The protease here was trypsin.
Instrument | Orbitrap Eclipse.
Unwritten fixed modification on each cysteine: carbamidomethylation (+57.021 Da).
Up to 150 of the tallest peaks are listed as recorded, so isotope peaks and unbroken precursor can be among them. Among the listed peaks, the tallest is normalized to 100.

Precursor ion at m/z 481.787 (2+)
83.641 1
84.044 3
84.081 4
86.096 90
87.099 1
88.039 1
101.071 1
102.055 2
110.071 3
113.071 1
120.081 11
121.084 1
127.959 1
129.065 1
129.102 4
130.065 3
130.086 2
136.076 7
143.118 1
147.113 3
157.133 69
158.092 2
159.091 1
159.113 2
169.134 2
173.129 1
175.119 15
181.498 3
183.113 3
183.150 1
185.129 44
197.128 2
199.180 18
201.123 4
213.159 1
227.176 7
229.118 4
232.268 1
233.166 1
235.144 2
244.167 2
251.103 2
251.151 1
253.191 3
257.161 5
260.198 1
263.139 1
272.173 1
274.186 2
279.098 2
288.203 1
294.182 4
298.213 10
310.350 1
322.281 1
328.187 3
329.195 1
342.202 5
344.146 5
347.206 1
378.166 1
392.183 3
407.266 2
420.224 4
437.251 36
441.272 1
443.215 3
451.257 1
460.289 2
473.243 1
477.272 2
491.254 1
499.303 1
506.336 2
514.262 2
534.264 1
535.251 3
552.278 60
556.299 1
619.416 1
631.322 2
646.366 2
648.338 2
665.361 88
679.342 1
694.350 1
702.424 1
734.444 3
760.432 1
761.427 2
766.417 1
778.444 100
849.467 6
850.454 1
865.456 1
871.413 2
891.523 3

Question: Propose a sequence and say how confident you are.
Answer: ALLLDYVR
Conf.: 99%
Alternatives: n/a

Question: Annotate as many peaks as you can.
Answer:
imm(L/I): 86.096
imm(L/I) M+1: 87.099
imm(D): 88.039
imm(Y): 136.076
a(2): 157.133
y(1)-NH3: 158.092
y(1): 175.119
b(2): 185.129
internal LL-CO: 199.180
internal LL: 227.176
internal YV-CO: 235.144
internal DY-CO: 251.103
y(2)-NH3: 257.161
internal YV: 263.139
y(2): 274.186
internal DY: 279.098
b(3): 298.213
internal LLD: 342.202
internal DYV: 378.166
internal LDY: 392.183
y(3)-NH3: 420.224
y(3): 437.251
y(4)-H2O: 534.264
y(4)-NH3: 535.251
y(4): 552.278
y(5)-NH3: 648.338
y(5): 665.361
y(6)-H2O: 760.432
y(6)-NH3: 761.427
y(6): 778.444
y(7): 891.523
Likely co-fragmented peptide: LDDIVIFK, 2+, precursor 481.78. Ions: y(1) 147.113, b(2) 229.118, y(2) 294.182, b(3) 344.146, y(3) 407.266, y(4) 506.336, b(5) 556.299, y(5) 619.416, y(6) 734.444, y(7) 849.467